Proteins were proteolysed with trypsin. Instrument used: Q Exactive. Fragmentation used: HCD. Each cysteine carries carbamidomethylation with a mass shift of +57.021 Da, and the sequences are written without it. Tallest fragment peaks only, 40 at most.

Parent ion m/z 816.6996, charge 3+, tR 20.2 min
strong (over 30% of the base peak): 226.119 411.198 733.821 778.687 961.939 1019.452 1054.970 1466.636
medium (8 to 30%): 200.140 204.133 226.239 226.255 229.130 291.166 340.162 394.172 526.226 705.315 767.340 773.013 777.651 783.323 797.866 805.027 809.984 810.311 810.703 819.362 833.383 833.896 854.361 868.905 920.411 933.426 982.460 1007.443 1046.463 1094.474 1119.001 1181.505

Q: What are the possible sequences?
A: GGPQADGEAAKPSTSSSTNNNADSGK
Confidence: firm, 99%
Not ruled out: none found

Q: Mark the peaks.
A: internal AK at 200.140, y2 at 204.133, internal PQ at 226.119, y3 at 291.166, b4 at 340.162, b5-NH3 at 394.172, b5 at 411.198, b6 at 526.226, y7 at 705.315, y15^2 at 733.821, y24^3 at 778.687, b9 at 783.323, y16^2 at 797.866, precursor-H2O^3 at 810.703, y8 at 819.362, y17^2 at 833.383, b10 at 854.361, y18^2 at 868.905, y9 at 920.411, y19^2 at 933.426, y20^2 at 961.939, b11 at 982.460, y10 at 1007.443, y21^2 at 1019.452, y22-NH3^2 at 1046.463, y22^2 at 1054.970, y11 at 1094.474, y23^2 at 1119.001, y12 at 1181.505, y15 at 1466.636